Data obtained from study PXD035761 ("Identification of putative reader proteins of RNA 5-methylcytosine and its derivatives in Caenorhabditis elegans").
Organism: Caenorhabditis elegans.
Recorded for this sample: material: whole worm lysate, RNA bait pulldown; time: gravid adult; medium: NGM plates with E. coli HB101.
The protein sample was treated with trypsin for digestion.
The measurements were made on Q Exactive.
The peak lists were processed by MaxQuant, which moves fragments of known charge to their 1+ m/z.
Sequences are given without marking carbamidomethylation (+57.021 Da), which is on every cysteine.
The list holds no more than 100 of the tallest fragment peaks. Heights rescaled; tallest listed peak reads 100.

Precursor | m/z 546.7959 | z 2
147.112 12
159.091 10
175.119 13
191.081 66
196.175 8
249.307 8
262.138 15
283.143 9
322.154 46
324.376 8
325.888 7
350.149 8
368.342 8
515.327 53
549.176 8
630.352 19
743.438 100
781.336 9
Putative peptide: YWLDVQLR
Estimated probability: 0.99
Mods: none | Molecular formula: C52H77N13O13 | Theoretical neutral mass: 1091.5764 Da | Precursor error: +0.8 ppm | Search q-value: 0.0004 | Precursor neutral mass: 1091.577 Da | Residues whose order the peaks leave open: Y1-W2, V5-L7
Fragment annotation:
  159.091 imm(W)
  175.119 y1
  322.154 a2
  350.149 b2
  515.327 y4
  630.352 y5
  743.438 y6